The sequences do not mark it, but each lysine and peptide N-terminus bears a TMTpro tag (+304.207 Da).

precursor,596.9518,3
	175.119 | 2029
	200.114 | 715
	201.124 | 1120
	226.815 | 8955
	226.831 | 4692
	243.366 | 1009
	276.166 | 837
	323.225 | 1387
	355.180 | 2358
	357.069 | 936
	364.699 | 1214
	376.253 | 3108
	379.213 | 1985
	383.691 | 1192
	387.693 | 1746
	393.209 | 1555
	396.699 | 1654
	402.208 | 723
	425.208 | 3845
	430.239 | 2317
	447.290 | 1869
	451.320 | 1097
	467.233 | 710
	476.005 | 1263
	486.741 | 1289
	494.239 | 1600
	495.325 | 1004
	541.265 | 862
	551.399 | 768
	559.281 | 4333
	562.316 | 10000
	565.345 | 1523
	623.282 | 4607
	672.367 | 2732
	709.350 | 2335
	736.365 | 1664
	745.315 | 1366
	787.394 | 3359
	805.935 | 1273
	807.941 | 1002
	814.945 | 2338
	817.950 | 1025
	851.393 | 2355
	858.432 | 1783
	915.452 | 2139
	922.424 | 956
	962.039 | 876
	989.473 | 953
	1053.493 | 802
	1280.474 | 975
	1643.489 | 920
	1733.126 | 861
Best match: AADM(+15.99)TGADIEAM(+15.99)TR
Assignment confidence: 99%
Formula: C65[13C]7H122N18[15N]2O28S2; Precursor mass error: -1.0 ppm; Matched intensity: 47%; Precursor neutral mass: 1787.834 Da; Residues the ladder does not order: T5-G6, A11-M12
Marked peaks: 175.119 y1+, 276.166 y2+, 376.253 b1+, 430.239 y4-CH4SO+, 447.290 b2+, 494.239 y4+, 559.281 y5-CH4SO+, 562.316 b3+, 623.282 y5+, 672.367 y6-CH4SO+, 709.350 b4+, 736.365 y6+, 787.394 y7-CH4SO+, 851.393 y7+, 858.432 y8-CH4SO+, 915.452 y9-CH4SO+, 922.424 y8+, 1053.493 b8+

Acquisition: The digest was prepared with trypsin. The data come from Orbitrap Fusion Lumos.